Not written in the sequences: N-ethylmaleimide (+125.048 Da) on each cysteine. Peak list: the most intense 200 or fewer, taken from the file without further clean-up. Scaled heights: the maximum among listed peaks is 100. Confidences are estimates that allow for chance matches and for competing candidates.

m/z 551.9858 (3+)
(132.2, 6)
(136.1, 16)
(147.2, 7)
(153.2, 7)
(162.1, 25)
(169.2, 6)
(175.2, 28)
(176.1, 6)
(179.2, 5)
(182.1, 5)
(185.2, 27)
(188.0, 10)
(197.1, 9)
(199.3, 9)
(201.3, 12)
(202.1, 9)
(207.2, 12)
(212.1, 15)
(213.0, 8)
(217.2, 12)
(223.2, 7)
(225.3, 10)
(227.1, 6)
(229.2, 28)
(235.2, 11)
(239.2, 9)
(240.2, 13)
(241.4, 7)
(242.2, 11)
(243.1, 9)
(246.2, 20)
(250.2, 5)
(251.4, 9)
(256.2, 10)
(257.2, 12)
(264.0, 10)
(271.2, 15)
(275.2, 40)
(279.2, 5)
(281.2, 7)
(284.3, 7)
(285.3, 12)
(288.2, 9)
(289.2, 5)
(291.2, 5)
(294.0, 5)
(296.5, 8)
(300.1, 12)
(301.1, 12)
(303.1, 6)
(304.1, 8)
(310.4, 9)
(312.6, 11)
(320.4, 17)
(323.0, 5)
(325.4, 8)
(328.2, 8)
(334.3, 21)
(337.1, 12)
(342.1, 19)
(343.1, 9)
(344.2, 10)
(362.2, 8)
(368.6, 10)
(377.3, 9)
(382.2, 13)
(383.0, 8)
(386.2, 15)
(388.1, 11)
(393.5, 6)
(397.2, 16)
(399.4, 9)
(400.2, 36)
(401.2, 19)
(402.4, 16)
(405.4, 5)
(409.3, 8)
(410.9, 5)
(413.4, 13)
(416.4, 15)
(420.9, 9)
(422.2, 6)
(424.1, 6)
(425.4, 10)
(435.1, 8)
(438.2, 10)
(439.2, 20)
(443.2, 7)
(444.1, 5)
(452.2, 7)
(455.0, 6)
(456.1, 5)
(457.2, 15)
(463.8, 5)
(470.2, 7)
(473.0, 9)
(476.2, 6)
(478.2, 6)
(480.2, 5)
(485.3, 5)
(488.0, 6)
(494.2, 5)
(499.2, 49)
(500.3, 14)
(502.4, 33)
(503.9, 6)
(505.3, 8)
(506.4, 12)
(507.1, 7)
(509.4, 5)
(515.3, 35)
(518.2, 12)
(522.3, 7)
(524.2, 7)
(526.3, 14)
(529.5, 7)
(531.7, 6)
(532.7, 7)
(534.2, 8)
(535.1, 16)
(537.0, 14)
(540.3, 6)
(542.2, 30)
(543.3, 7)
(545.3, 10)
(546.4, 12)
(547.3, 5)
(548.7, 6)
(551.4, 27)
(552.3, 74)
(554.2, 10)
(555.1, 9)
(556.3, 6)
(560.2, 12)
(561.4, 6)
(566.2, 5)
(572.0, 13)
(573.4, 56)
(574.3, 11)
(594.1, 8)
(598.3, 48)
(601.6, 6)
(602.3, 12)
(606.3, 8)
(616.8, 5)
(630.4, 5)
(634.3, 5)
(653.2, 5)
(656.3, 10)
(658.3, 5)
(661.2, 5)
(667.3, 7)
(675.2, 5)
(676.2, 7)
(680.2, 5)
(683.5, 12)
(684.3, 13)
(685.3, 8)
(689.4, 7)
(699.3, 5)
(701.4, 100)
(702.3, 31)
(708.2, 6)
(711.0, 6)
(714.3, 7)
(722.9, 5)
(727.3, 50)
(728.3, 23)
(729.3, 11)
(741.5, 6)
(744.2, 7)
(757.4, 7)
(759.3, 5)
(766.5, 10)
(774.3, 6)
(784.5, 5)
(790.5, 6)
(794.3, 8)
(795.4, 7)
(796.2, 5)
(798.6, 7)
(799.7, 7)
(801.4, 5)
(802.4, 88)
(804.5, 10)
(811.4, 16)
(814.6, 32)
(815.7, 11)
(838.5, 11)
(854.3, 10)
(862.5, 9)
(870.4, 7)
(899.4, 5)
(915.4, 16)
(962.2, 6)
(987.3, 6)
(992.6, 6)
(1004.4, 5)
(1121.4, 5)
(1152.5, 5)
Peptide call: [+42.0106]-EVEVVEIIQATIIR
How sure: 90%
Formula: C74H128N18O24
Monoisotopic mass: 1652.9349 Da
Precursor error: +0.4 ppm
Matched intensity: 24%
Measured neutral mass: 1652.936 Da
Peak identities:
175.2 y1
288.2 y2
502.4 y4
573.4 y5
701.4 y6
814.6 y7
400.2 b3
499.2 b4
598.3 b5
727.3 b6
420.9 b7^2+
382.2 b3-H2O
271.2 b2 or y2-NH3
683.5 y6-H2O or y12-H2O^2+
500.3 b4 isotope
574.3 y5 isotope
702.3 y6 isotope
728.3 b6 isotope
815.7 y7 isotope

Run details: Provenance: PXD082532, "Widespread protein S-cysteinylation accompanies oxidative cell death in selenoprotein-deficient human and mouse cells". The study covers Homo sapiens and Mus musculus. Sample conditions: extract: in-gel tryptic digest. Proteolysis: trypsin. Recorded with HCD fragmentation (instrument: Orbitrap Fusion Lumos). MS2 resolution: low (0.5 m/z tolerance).